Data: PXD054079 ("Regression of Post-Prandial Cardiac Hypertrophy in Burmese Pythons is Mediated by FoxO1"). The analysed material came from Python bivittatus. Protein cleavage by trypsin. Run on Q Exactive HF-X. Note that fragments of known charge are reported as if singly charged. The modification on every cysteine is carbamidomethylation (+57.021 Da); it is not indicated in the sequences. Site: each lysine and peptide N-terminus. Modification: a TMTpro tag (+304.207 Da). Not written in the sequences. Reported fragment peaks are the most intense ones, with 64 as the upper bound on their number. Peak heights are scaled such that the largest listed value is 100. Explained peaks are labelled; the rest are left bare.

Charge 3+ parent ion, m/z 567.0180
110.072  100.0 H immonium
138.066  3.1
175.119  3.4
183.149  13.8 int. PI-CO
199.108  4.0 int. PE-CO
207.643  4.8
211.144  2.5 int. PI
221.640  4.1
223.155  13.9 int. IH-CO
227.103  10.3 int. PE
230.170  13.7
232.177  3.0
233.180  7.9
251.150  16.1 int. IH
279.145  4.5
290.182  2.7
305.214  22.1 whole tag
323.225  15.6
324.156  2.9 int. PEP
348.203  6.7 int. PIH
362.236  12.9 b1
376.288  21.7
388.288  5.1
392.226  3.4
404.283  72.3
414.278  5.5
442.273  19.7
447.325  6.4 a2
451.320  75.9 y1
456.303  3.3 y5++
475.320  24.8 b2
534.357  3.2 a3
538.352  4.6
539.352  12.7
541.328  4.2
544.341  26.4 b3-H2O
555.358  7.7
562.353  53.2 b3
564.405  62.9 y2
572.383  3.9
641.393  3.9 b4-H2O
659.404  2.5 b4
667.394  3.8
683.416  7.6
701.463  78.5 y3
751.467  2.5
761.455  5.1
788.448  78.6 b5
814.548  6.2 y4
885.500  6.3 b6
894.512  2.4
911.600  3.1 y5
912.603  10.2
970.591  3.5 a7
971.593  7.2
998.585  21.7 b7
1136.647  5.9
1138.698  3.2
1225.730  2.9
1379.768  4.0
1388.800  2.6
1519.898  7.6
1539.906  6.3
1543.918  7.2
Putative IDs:
#1 GISPEPIHLK: very strong, 99%
Mods: only the fixed ones
Molecular formula: C66[13C]14H133N15[15N]4O20
Monoisotopic mass: 1698.0325 Da
Precursor error: -0.2 ppm
Matched intensity: 69%
Backbone bonds with an ion: 9 of 9
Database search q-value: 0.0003
Stretches of unproven order: none